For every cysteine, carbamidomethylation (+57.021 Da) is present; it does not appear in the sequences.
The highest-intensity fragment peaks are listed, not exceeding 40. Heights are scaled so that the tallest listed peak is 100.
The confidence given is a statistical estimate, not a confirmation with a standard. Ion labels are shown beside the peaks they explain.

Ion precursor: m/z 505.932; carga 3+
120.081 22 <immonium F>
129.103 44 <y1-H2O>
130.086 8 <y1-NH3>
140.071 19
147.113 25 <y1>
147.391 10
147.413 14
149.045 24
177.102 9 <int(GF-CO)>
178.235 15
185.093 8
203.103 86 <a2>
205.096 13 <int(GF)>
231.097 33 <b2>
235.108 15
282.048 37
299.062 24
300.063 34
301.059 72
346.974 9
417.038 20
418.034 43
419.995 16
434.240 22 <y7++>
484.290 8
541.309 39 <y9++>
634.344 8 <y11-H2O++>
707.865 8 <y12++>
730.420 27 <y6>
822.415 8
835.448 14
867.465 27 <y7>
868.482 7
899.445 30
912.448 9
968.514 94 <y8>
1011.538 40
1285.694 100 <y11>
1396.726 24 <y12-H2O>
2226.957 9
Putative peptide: TEGFLTHNLENLK, almost certain, 99%
Modified residues: none
Formula: C67H106N18O22
Calculated mass: 1514.7729 Da
Share of listed intensity explained: 55%
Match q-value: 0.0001
Organism: Trichoplusia ni
Precursor neutral mass: 1514.774 Da
Order taken from the database: G3-F4, N8-L12

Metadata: Species in the dataset: Spodoptera frugiperda and Trichoplusia ni. Conditions of this sample: strain: High Five; material: cells; extract: tryptic peptides, high pH reversed-phase prefractionated; method: MaxQuant Andromeda peak list, HCD FTMS. Proteolysis was carried out with trypsin. Multiply charged fragments may be listed at their singly charged m/z, since the data were charge-deconvoluted.